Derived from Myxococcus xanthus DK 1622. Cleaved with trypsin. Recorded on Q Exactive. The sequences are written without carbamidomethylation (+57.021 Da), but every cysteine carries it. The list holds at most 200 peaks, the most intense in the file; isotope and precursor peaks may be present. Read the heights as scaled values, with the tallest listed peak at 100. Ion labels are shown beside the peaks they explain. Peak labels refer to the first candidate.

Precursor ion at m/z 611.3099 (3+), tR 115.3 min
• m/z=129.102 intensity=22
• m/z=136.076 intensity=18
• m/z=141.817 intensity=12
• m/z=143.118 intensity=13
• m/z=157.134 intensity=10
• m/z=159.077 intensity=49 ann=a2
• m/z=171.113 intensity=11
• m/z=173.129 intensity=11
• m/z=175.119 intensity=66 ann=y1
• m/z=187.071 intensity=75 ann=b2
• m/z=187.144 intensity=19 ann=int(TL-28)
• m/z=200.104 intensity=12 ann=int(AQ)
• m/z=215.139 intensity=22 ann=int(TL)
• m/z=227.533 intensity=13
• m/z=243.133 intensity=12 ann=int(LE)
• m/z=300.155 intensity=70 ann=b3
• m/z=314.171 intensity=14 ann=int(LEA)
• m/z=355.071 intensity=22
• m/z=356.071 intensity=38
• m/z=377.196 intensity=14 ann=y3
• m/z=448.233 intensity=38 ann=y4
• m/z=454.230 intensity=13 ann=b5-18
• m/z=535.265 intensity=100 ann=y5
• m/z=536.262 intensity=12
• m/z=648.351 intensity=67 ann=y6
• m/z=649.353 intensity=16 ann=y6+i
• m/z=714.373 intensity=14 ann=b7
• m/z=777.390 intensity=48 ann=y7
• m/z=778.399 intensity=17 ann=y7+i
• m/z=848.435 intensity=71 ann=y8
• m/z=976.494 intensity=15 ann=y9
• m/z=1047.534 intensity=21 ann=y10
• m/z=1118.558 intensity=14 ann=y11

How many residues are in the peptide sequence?
18 residues long.

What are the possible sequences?
- DALATLEAAQAELSAAMR, probability 0.99

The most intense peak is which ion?
The peak at m/z 535.265 is assigned to y5, which represents the last 5 residues (SAAMR), charge 1+.

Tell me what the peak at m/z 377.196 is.
The peak at m/z 377.196 is the ion y3, which here means the last 3 residues (AMR), charge 1+.

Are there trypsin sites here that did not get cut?
The peptide contains none.

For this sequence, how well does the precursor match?
Calculation gives m/z 611.3121, hence an error of -3.6 ppm.